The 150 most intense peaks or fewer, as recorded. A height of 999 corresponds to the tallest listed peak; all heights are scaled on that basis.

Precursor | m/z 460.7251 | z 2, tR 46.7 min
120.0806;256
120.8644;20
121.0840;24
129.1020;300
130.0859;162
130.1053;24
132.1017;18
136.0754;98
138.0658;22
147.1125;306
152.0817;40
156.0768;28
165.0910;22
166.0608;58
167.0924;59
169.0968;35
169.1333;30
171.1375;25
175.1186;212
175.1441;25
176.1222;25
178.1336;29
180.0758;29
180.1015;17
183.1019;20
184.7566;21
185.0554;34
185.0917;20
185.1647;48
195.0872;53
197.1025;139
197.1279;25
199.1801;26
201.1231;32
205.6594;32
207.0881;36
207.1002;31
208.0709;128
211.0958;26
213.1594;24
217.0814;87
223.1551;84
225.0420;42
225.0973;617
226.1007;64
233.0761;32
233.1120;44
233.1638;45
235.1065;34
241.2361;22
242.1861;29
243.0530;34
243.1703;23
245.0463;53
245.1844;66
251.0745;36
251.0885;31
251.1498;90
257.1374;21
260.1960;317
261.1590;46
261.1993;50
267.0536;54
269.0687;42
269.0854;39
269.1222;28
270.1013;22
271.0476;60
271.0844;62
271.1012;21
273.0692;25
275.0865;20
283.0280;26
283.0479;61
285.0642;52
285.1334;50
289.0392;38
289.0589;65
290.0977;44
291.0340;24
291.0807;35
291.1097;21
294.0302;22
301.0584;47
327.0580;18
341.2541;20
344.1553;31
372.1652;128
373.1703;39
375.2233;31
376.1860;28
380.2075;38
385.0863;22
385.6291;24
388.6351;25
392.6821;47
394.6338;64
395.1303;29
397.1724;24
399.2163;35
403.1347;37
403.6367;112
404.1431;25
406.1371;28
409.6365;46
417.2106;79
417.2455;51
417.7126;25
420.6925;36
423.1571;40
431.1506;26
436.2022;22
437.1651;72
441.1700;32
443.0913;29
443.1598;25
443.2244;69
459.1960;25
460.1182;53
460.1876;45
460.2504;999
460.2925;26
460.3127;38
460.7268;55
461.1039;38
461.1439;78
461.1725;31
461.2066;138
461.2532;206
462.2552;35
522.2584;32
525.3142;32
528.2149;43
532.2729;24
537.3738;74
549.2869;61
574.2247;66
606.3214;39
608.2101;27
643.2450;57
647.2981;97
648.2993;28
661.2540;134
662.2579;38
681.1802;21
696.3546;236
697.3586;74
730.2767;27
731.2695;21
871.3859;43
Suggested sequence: SHFSSDLK [secure]
Mods: none
Theoretical neutral mass: 919.4399 Da
Precursor error: -4.7 ppm
Bond coverage: 6 of 7
Neutral mass: 919.436 Da
Peptide ends: one end was not made by the enzyme
Order taken from the database: none
Interpreted peaks:
| m/z | ion |
|---|---|
| 147.1125 | y1 |
| 260.1960 | y2 |
| 375.2233 | y3 |
| 549.2869 | y5 |
| 696.3546 | y6 |
| 417.2106 | y7++ |
| 225.0973 | b2 |
| 372.1652 | b3 |
| 661.2540 | b6 |
| 129.1020 | y1-H2O |
| 130.0859 | y1-NH3 |
| 242.1861 | y2-H2O |
| 243.1703 | y2-NH3 |
| 207.0881 | b2-H2O |
| 528.2149 | b5-H2O |
| 643.2450 | b6-H2O |
| 197.1025 | a2 |
| 460.7268 | prec++ |
| 290.0977 | int SSD |
| 437.1651 | int FSSD |
| 459.1960 | int HFSS |
| 120.0806 | immonium F |
| 121.0840 | immonium F isotope |
| 130.1053 | y1-H2O isotope |
| 226.1007 | b2 isotope |
| 261.1993 | y2 isotope |
| 373.1703 | b3 isotope |
| 417.7126 | y7++ isotope |
| 662.2579 | b6 isotope |
| 697.3586 | y6 isotope |

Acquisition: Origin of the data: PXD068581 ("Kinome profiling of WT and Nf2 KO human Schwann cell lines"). Sample origin: Homo sapiens. The sample: strain: hTERT ipn02.3 2lambda Schwann cell line; material: cultured Schwann cells; genotype: NF2 knockout; clone: NF2 knockout clone 3; medium: DMEM with 10% fetal bovine serum; extract: multiplexed kinase inhibitor bead (MIB) enrichment. Protease: trypsin. Acquisition: HCD on Q Exactive HF.